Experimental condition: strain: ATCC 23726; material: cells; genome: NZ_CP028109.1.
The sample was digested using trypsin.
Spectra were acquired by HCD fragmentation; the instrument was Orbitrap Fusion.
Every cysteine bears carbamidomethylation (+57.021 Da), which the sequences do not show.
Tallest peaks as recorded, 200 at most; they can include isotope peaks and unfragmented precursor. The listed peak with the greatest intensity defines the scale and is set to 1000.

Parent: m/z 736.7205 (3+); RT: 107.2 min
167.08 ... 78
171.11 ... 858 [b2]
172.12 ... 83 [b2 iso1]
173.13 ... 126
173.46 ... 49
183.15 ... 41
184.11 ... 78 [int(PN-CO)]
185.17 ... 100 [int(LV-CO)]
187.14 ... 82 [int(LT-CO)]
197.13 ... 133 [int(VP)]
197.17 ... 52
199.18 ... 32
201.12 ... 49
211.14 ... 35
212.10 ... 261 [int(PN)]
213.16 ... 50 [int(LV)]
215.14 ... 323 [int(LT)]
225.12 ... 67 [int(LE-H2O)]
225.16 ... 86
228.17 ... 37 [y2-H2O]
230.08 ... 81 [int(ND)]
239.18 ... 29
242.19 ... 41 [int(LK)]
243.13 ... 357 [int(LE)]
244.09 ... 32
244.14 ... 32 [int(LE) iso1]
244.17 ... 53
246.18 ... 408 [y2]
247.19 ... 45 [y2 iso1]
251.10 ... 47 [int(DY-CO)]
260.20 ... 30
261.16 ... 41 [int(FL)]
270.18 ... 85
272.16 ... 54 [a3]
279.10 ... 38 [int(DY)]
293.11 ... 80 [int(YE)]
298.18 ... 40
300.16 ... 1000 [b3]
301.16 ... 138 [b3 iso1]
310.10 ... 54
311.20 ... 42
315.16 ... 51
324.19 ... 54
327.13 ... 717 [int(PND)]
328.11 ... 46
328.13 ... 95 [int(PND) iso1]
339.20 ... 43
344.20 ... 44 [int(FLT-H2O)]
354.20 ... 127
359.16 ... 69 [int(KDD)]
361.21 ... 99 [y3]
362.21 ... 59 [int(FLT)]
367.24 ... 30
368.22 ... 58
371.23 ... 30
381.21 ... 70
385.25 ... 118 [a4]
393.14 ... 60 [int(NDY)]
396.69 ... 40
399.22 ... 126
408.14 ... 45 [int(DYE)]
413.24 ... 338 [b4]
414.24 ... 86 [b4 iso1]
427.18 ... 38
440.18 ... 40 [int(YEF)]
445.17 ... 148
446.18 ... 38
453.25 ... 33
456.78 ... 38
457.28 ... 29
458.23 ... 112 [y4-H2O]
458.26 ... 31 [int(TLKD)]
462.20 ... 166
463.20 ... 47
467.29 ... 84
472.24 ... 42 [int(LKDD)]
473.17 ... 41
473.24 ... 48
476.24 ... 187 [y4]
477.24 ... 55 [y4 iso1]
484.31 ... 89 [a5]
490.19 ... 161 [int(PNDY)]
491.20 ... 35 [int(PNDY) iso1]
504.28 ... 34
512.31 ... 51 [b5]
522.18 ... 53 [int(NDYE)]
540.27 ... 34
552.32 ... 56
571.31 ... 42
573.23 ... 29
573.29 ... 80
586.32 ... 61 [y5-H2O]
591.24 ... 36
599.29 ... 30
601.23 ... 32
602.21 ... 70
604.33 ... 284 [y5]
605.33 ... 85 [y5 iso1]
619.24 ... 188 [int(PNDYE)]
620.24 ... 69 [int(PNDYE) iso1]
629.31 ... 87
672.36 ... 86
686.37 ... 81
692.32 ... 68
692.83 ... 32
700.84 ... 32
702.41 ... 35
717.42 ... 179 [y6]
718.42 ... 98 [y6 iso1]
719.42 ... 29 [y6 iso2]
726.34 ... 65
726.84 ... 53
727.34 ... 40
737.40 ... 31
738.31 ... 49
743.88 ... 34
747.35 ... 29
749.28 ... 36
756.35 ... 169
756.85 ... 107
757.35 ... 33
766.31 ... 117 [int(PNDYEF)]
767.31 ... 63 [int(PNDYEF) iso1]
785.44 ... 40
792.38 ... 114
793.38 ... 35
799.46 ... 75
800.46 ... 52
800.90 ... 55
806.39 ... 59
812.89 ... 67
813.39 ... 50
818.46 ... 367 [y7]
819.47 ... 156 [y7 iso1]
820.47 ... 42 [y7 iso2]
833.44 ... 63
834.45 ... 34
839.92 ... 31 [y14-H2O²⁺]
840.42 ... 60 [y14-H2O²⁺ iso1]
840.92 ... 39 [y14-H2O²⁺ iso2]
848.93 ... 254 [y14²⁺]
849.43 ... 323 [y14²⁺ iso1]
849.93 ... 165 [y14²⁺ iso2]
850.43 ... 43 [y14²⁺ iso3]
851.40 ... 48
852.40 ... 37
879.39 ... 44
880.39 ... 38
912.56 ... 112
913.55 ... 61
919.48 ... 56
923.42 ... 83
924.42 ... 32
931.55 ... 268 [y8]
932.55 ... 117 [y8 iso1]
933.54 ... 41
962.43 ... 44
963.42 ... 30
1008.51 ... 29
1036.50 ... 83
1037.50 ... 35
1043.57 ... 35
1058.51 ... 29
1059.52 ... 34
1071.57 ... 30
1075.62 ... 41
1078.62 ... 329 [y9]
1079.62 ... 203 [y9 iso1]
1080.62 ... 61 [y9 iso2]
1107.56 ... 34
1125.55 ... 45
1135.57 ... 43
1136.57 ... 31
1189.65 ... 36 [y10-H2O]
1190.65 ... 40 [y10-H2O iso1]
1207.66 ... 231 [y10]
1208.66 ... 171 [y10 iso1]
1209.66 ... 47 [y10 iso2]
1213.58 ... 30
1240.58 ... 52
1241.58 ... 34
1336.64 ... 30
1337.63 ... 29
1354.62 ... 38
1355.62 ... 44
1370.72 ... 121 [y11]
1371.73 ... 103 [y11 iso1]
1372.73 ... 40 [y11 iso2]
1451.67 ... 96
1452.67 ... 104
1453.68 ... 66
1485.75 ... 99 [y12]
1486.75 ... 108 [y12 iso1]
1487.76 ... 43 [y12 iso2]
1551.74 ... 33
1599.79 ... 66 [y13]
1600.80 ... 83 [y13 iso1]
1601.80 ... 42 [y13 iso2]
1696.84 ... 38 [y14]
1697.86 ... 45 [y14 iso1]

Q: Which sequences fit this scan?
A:
1) GLELVPNDYEFLTLKDDVK, firm, 99%
Probably mixed in: RDIPM(ox)YMIVYPLQNVITK/3 at m/z 737.39, with 629.31 (b5), 702.41 (y6), 792.38 (b6), 912.56 (y8), 923.42 (b7), 1036.50 (b8), 1075.62 (y9), 1135.57 (b9)